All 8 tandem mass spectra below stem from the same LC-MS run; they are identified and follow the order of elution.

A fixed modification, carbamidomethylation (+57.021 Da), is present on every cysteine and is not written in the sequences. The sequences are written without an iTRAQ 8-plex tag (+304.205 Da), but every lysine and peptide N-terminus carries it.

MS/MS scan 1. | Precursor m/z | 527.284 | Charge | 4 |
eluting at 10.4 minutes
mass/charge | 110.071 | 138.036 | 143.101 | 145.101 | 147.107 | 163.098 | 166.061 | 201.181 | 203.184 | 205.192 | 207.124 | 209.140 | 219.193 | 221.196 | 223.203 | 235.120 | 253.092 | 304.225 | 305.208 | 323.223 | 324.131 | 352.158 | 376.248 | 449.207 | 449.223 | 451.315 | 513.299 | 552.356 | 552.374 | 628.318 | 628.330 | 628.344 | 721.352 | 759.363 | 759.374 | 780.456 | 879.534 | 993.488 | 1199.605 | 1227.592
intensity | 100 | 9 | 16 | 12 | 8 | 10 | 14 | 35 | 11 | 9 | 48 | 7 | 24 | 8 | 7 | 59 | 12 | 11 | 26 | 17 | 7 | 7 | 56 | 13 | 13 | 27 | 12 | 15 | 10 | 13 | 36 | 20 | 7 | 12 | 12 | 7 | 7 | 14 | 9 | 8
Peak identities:
451.315: y1+
552.374: y2+
780.456: y4+
879.534: y5+
376.248: b1+
513.299: b2+
628.330: b3+
759.374: b4+
993.488: b6+
1227.592: b8+
721.352: b10++
1199.605: a8+
352.158: int HVD
449.207: int PHVD
110.071: imm H
305.208: intact tag
Ranked matches:
#1 AHDMPHPHVDLTK: 99%
Calculated monoisotopic mass: 2105.1302 Da; Backbone bonds with an ion: 10 of 12; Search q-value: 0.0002; Neutral mass: 2105.107 Da

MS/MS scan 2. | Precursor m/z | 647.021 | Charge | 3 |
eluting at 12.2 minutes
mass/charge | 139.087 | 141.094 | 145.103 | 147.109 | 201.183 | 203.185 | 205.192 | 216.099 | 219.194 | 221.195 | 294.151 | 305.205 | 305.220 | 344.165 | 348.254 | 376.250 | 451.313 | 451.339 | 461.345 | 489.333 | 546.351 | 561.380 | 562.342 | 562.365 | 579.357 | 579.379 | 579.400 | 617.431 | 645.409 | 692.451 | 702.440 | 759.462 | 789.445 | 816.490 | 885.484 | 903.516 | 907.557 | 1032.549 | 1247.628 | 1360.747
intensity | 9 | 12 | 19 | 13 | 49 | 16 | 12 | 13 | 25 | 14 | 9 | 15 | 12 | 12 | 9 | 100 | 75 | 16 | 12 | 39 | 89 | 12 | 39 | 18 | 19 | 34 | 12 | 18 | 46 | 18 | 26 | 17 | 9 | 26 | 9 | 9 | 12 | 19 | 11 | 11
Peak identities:
451.313: y1+
579.379: y2+
692.451: y3+
907.557: y5+
376.250: b1+
489.333: b2+
546.351: b3+
645.409: b4+
702.440: b5+
759.462: b6+
816.490: b7+
903.516: b8+
1032.549: b9+
1247.628: b11+
1360.747: b12+
562.342: y2-NH3+
789.445: y4-NH3+
885.484: b8-H2O+
348.254: a1+
461.345: a2+
617.431: a4+
216.099: int TN
Ranked matches:
#1 AIGVGGGSETNLQK: 99%
Calculated monoisotopic mass: 1938.0996 Da; Backbone bonds with an ion: 12 of 13; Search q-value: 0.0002; Neutral mass: 1938.041 Da

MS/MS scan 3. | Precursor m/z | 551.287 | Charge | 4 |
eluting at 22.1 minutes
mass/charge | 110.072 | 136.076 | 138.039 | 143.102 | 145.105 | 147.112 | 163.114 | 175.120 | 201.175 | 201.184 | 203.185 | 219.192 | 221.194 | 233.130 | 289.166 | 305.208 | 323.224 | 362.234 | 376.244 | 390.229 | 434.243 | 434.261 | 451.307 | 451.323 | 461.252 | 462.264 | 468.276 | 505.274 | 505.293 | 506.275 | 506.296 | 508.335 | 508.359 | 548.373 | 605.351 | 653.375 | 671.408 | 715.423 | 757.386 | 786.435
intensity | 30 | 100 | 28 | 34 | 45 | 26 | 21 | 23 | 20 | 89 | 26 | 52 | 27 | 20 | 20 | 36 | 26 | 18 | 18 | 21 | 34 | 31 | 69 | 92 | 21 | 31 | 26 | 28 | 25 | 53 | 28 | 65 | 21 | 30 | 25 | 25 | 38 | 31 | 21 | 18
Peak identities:
451.323: y1+
508.335: y2+
671.408: y3+
434.261: b1+
505.293: b2+
715.423: b4+
136.076: imm Y
Ranked matches:
#1 EAPLEAASACAGVYGK: 90%
Calculated monoisotopic mass: 2201.1612 Da; Backbone bonds with an ion: 6 of 15; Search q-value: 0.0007; Neutral mass: 2201.119 Da

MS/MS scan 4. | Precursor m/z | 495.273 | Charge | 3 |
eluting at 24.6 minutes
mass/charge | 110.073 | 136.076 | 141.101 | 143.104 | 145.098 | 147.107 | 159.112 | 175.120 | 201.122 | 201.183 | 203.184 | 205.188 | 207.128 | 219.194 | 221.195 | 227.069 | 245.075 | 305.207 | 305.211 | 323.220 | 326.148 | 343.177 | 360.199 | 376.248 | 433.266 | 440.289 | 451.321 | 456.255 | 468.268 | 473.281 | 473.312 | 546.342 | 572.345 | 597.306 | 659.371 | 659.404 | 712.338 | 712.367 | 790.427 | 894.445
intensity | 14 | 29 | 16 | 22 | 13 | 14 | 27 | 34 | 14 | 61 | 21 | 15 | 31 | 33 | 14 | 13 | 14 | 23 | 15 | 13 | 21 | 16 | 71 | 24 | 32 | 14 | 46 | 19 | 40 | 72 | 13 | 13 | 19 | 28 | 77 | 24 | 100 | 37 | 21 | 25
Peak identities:
175.120: y1+
360.199: y3+
473.281: y4+
572.345: y5+
659.371: y6+
468.268: b1+
597.306: b2+
712.338: b3+
343.177: y3-NH3+
456.255: y4-NH3+
894.445: b5-H2O+
440.289: a1+
201.122: int IS
245.075: int ED
136.076: imm Y
305.211: intact tag
Ranked matches:
#1 YEDISVLGQR: 99%
Calculated monoisotopic mass: 1482.7985 Da; Backbone bonds with an ion: 8 of 9; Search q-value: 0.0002; Neutral mass: 1482.797 Da

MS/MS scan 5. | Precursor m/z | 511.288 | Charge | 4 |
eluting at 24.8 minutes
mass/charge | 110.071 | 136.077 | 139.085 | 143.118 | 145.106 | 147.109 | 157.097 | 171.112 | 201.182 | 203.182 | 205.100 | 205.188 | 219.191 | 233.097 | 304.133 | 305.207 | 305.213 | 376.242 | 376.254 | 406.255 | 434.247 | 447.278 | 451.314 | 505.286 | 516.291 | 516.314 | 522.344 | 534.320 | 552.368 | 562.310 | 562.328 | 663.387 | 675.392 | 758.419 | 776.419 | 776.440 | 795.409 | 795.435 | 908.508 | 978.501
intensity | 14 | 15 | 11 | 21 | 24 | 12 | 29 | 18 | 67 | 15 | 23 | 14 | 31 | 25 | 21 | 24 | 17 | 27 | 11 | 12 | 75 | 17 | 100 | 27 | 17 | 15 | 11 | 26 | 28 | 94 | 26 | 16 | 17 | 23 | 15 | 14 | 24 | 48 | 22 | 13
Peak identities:
451.314: y1+
552.368: y2+
795.435: y4+
434.247: b1+
505.286: b2+
562.310: b3+
675.392: b4+
776.440: b5+
978.501: b7+
663.387: y3-NH3+
758.419: b5-H2O+
406.255: a1+
534.320: a3+
143.118: int GI-CO
171.112: int GI
205.100: int TM-CO
233.097: int TM
304.133: int TMA
305.207: intact tag
Ranked matches:
#1 EAGITMAVVADQTK: 99%
Calculated monoisotopic mass: 2041.1339 Da; Backbone bonds with an ion: 9 of 13; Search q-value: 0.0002; Neutral mass: 2041.123 Da

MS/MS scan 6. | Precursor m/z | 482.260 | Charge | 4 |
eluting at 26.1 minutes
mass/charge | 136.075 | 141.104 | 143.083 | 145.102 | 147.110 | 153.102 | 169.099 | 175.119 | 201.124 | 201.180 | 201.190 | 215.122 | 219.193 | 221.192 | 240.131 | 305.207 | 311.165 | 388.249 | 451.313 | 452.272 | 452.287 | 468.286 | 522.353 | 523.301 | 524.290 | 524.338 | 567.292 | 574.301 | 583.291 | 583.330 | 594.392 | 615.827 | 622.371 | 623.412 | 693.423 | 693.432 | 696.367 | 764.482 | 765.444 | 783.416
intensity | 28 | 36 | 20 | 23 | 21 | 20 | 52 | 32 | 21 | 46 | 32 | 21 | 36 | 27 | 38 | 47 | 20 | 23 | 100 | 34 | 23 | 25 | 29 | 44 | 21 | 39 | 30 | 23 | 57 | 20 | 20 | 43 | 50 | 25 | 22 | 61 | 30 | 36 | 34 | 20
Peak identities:
175.119: y1+
388.249: y3+
615.827: y11++
468.286: b1+
583.291: b2+
696.367: b3+
783.416: b4+
136.075: imm Y
Ranked matches:
#1 YDLSVDEAVELGRR: 90%
Calculated monoisotopic mass: 1925.0161 Da; Backbone bonds with an ion: 6 of 13; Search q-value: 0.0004; Neutral mass: 1925.011 Da

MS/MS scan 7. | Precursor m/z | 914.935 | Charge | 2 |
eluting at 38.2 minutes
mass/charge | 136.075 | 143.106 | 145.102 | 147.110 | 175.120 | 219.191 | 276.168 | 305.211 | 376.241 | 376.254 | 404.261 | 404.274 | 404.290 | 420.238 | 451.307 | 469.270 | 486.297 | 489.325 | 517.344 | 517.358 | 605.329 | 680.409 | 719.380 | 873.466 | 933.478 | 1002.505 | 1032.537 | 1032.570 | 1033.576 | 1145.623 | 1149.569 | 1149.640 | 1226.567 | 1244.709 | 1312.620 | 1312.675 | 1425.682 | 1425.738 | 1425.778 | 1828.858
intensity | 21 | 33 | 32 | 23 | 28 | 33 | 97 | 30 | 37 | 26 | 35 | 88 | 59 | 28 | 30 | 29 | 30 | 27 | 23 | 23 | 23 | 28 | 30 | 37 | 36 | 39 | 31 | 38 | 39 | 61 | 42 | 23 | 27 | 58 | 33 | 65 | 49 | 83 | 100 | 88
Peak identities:
175.120: y1+
276.168: y2+
376.254: b1+
489.325: b2+
719.380: b4+
933.478: y8-NH3+
305.211: intact tag
Ranked matches:
#1 ALDDCIALFDDTR: 90%
Calculated monoisotopic mass: 1827.8980 Da; Backbone bonds with an ion: 5 of 12; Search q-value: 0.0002; Neutral mass: 1827.855 Da

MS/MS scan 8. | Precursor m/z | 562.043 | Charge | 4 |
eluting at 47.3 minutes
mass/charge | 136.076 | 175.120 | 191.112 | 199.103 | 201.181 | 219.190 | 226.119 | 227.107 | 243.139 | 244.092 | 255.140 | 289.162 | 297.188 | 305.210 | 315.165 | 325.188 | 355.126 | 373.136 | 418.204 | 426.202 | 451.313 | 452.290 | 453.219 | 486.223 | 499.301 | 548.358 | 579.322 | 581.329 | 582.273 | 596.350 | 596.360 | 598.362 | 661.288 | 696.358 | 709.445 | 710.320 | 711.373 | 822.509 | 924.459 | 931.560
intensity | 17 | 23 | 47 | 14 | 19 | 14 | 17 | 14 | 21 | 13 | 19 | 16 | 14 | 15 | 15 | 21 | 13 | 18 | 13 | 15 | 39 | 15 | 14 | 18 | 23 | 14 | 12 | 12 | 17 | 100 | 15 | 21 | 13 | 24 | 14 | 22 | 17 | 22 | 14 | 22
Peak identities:
451.313: y1+
548.358: y2+
452.290: b1+
581.329: b2+
696.358: b3+
924.459: b5+
305.210: intact tag
Ranked matches:
#1 FEDLDEFAPELSPK: 90%
Calculated monoisotopic mass: 2244.1775 Da; Backbone bonds with an ion: 6 of 13; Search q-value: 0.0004; Neutral mass: 2244.143 Da

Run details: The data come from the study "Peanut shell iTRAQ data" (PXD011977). Species: Arachis hypogaea. Conditions of this sample: run type: fraction series; material: shell; extract: high-pH reversed-phase peptide fraction; itraq channels: mixed treatment conditions. Proteolysis was carried out with trypsin. Acquired on TripleTOF 5600.